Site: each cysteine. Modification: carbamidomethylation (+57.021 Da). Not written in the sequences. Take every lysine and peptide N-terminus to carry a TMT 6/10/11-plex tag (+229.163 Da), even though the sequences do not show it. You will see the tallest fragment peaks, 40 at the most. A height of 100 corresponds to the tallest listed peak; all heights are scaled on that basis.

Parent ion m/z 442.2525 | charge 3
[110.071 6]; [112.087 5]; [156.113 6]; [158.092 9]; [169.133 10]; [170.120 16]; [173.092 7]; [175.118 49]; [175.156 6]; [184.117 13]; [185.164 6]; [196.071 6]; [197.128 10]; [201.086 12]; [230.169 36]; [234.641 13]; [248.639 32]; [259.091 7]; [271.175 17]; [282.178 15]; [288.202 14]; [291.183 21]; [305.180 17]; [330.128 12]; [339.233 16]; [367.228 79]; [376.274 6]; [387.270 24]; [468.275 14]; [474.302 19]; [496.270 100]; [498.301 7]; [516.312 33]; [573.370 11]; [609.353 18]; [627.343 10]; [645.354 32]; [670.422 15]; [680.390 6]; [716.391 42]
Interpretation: HELAEEVIR (almost certain)
Mods: only the fixed ones | Theoretical neutral mass: 1323.7350 Da | Error: +0.5 ppm | Matched intensity: 79% | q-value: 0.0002 | Taxon: Chlamydomonas reinhardtii | Order not shown by the fragments: none
Ions assigned: 110.071 (immonium H), 112.087 (immonium R-NH3), 158.092 (y1-NH3), 173.092 (int AE-CO), 175.118 (y1), 184.117 (b1 2+), 201.086 (int AE), 230.169 (whole tag), 248.639 (b2 2+), 259.091 (int EE), 271.175 (y2-NH3), 288.202 (y2), 305.180 (b3 2+), 330.128 (int AEE), 339.233 (a1), 367.228 (b1), 387.270 (y3), 468.275 (a2), 496.270 (b2), 498.301 (y4-H2O), 516.312 (y4), 609.353 (b3), 627.343 (y5-H2O), 645.354 (y5), 680.390 (b4), 716.391 (y6)

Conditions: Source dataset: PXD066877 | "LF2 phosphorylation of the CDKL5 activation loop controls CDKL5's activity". The analysed material came from Chlamydomonas reinhardtii. The peptides come from proteins digested with trypsin. Fragmentation by HCD.